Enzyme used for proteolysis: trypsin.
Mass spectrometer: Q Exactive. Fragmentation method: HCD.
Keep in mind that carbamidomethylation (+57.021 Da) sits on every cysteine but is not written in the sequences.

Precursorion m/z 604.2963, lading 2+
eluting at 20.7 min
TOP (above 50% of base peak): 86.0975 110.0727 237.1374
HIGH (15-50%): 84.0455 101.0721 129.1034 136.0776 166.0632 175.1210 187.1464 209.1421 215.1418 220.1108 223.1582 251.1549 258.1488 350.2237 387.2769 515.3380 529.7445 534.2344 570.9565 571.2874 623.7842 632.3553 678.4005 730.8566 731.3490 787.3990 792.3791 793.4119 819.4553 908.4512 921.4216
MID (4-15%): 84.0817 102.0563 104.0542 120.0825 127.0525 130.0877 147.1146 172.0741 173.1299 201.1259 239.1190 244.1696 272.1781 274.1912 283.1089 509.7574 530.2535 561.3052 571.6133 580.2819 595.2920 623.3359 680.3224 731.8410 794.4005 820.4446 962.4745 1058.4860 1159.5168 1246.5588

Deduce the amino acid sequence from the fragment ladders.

The precursor at m/z 604.2963, charge 2+, has a neutral mass of 1206.578 Da.

The y-ion series, read from the C-terminus, with a start of 19.018 (water plus a proton):
y1 175.1210: +156.1032 = R
y2 274.1912: +99.0702 = V
y3 387.2769: +113.0857 = L/I
y4 515.3380: +128.0611 = Q
y5 678.4005: +163.0625 = Y
y7 908.4512: +230.0507 = maybe D + D
The last y ion falls 299.13 short of MH+, which corresponds to a stretch that the mass alone does not identify

So far the sequence reads {299.13}{230.0507}YQLVR, with masses in place of the unread parts. L = Leu or Ile.

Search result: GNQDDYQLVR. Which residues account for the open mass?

299.13: GNQ, 299.123 by calculation
230.0507: DD, 230.054 by calculation
Its calculated mass is 1206.563 Da, and the precursor gives 1206.578.

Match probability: 99%
What each peak is:
immonium L/I	86.0975
y1	175.1210
immonium Q	101.0721
y7	908.4512
immonium Y	136.0776
y3	387.2769
y5	678.4005
immonium Q-NH3	84.0455
y4	515.3380
y2	274.1912
y8-H2O²⁺	509.7574
b2	172.0741
precursor-H2O²⁺	595.2920
b3-NH3	283.1089